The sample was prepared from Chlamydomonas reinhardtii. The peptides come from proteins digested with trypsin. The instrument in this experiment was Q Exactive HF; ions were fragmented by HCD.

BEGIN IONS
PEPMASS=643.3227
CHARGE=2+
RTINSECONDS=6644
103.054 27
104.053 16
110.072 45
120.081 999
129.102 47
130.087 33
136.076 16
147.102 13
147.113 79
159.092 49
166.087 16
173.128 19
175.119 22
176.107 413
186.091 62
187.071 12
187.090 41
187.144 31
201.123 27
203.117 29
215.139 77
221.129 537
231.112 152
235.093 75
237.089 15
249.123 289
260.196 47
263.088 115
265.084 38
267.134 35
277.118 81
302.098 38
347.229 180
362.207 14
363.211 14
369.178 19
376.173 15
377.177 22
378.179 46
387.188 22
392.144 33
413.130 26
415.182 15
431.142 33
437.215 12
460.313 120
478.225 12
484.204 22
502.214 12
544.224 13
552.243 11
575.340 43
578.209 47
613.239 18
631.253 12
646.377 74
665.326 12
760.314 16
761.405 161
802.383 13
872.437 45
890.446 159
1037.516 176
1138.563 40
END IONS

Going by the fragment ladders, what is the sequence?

The neutral mass calculated from the precursor m/z 643.3227 and charge 2+ is 1284.631 Da.

y-ion series, C-terminus onward, starting at 19.018 (water plus a proton):
y1 147.113: +128.095 = K
y2 260.196: +113.083 = L/I
y3 347.229: +87.033 = S
y4 460.313: +113.084 = L/I
y5 575.340: +115.027 = D
y6 646.377: +71.037 = A
y7 761.405: +115.028 = D
y8 890.446: +129.041 = E
y9 1037.516: +147.070 = F
y10 1138.563: +101.047 = T
From the final y ion to the whole peptide (MH+): 147.08 = F

FTFEDADISLK, calculated mass 1284.624 Da, is the peptide that was matched. These steps cannot tell L from I.

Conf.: 99%
What each peak is:
mz,ion
120.081,immonium F
221.129,a(2)
249.123,b(2)
347.229,y(3)
1037.516,y(9)
761.405,y(7)
890.446,y(8)
231.112,b(2)-H2O
460.313,y(4)
277.118,internal FE
147.113,y(1)
646.377,y(6)
260.196,y(2)
129.102,y(1)-H2O
378.179,b(3)-H2O
872.437,y(8)-H2O
575.340,y(5)
1138.563,y(10)
302.098,internal DAD
392.144,internal FED
130.087,y(1)-NH3
431.142,internal EDAD
201.123,internal IS
387.188,internal ADIS
173.128,internal IS-CO
415.182,internal DADI
187.071,internal DA
437.215,y(8)-NH3 2+